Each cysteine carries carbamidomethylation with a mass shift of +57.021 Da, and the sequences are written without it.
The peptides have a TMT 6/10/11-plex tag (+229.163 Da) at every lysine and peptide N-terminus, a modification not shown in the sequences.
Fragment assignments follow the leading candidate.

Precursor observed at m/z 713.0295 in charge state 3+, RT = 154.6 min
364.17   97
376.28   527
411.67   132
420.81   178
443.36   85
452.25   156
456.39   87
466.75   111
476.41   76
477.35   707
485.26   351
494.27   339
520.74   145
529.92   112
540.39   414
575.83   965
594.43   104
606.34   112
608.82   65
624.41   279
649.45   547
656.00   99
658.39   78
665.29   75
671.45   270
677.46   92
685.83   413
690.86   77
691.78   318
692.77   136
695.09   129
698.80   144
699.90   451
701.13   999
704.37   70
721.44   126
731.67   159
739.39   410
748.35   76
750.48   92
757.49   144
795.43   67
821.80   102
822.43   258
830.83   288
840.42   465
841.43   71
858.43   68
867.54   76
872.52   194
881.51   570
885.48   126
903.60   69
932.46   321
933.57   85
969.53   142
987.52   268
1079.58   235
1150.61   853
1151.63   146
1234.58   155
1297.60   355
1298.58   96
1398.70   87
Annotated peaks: 376.28 is y1; 477.35 is y2; 624.41 is y3; 739.39 is y4; 840.42 is y5; 420.81 is y5^2; 987.52 is y6; 494.27 is y6^2; 529.92 is y7^2; 704.37 is y10^2; 456.39 is b2; 932.46 is b6; 466.75 is b6^2; 1079.58 is b7; 540.39 is b7^2; 1150.61 is b8; 575.83 is b8^2; 1297.60 is b9; 649.45 is b9^2; 1398.70 is b10; 699.90 is b10^2; 757.49 is b11^2; 830.83 is b12^2; 881.51 is b13^2; 606.34 is y3-H2O; 721.44 is y4-H2O; 969.53 is y6-H2O; 520.74 is y7-H2O^2; 594.43 is y8-H2O^2; 690.86 is b10-H2O^2; 748.35 is b11-H2O^2; 872.52 is b13-H2O^2; 933.57 is b6 isotope; 1151.63 is b8 isotope; 1298.58 is b9 isotope
Leading candidate: LLNCSDFAFTDM[Oxidation]TK (very strong, 99%)
Elemental formula: C88[13C]8H151N19[15N]2O29S2; Mass error: +1.4 ppm; Share of listed intensity explained: 67%; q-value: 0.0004; Protein: Vacuolar protein sorting-associated protein 33B (VPS33B, Q9H267); Position in protein: 543-556; Organism: Homo sapiens; Neutral mass: 2136.067 Da; Stretches of unproven order: L1-L2, N3-C4, S5-D6

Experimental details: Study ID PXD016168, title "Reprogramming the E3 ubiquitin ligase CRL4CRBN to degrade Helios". Sample species: Homo sapiens. Sample conditions: run type: fraction series; strain: Jurkat; material: cells; health: T-cell acute lymphoblastic leukemia cell line; time: 4 hours; tmt channels: vehicle (DMSO) x3, ALV1 1 µM, ALV2 1 µM; fraction: 2. Enzyme: trypsin. Instrument = Orbitrap Fusion Lumos; fragmentation = CID. Expect fragment mass errors of up to 0.5 m/z.